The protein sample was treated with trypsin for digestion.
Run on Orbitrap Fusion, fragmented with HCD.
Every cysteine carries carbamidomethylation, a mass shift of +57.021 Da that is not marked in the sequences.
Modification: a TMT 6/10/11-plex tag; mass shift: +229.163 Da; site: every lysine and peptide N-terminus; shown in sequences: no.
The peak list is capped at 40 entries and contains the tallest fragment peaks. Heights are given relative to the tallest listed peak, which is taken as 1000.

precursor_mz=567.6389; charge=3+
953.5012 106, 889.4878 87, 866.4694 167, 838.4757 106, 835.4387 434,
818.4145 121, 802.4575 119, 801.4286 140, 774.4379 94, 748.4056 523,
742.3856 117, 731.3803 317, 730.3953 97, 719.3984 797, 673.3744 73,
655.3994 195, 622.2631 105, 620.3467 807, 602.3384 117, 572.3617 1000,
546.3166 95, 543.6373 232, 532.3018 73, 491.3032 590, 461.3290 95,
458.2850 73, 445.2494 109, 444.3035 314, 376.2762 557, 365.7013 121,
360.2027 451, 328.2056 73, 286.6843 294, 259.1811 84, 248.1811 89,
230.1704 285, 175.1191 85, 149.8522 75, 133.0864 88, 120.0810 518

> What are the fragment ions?
120.0810 is immonium F, 230.1704 is intact tag, 365.7013 is y4-H2O²⁺, 376.2762 is y1, 444.3035 is b2, 491.3032 is y2, 572.3617 is b3, 602.3384 is y3-H2O, 620.3467 is y3, 655.3994 is b4-CH4SO, 719.3984 is b4, 730.3953 is y4-H2O, 731.3803 is y4-NH3, 748.4056 is y4, 818.4145 is y5-NH3, 835.4387 is y5, 838.4757 is a5, 866.4694 is b5, 953.5012 is b6

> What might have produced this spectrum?
#1 TIQM[Oxidation]FSQEDK, probability 0.99

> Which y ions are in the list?
y1, y2, y3, y4 and y5.